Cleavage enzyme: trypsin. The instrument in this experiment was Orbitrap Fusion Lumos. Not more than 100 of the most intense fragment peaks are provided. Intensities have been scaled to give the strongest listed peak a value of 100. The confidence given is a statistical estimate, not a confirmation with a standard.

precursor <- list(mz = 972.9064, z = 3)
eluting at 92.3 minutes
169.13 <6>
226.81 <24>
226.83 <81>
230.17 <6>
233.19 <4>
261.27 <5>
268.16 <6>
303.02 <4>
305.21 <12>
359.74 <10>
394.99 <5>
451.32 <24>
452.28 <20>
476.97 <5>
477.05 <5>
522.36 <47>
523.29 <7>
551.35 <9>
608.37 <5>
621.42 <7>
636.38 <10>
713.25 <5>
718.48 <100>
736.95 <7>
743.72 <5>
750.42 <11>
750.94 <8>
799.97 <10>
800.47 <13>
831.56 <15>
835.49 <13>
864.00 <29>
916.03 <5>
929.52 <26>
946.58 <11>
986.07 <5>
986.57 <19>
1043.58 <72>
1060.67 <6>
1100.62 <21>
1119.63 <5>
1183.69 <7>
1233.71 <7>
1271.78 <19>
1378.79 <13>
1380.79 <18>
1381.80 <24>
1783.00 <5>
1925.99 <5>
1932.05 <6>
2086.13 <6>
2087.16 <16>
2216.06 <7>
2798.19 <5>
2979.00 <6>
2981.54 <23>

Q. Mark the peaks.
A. y1 +K[+304.2071] at 451.32 | y2 +A at 522.36 | y3 +V at 621.42 | y4 +P at 718.48 | y4(2+) at 359.74 | y5 +L at 831.56 | y6 +D at 946.58 | y20(2+) at 1183.69 | b1 +[+304.2071]-F at 452.28 | b2 +V at 551.35 | b3 +G at 608.37 | b9 at 1271.78 | b9(2+) at 636.38 | b12(2+) +PMV at 799.97 | b13(2+) +A at 835.49 | b14(2+) +G at 864.00 | b15(2+) +M at 929.52 | b16(2+) +L at 986.07 | b17 +D at 2086.13 | b17(2+) at 1043.58 | b21(2+) at 1233.71 | internal PVA at 268.16 | whole tag at 305.21 | b12(2+)+i at 800.47

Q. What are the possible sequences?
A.
#1 [+304.2071]-FVGPTRPLVPMVAGMLDLPVAK[+304.2071] [99%]

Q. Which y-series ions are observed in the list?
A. y1, y2, y3, y4, y5, y6 and y20.

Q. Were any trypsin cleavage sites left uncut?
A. It has none.

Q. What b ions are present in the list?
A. b1, b2, b3, b9, b12, b13, b14, b15, b16, b17 and b21.

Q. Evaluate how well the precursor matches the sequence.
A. The error is -0.6 ppm relative to the theoretical m/z of 972.9069.